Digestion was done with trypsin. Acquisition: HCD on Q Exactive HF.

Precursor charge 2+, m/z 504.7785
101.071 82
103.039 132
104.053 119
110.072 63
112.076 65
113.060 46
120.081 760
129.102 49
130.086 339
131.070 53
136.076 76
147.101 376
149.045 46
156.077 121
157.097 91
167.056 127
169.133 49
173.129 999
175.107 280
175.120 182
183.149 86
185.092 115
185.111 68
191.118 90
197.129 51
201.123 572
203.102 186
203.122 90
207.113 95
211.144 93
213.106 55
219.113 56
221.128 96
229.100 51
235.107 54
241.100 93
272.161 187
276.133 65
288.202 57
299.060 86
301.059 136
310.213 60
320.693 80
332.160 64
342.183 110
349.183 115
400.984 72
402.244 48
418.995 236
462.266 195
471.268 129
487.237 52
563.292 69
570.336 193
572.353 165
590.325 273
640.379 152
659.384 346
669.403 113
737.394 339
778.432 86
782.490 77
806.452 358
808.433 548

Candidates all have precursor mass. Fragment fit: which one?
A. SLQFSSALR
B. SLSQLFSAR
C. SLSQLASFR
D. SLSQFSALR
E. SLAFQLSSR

E - SLAFQLSSR. How many b and y ions does each candidate match? 5 for A, 3 for B, 3 for C, 5 for D and 8 for E.

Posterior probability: 99%
Assignments: 101.071 imm. Q, 120.081 imm. F, 173.129 a2, 175.120 y1, 191.118 AF-CO internal, 201.123 b2, 219.113 AF internal, 272.161 b3, 276.133 FQ internal, 332.160 y3-NH3, 349.183 y3, 462.266 y4, 590.325 y5, 737.394 y6, 808.433 y7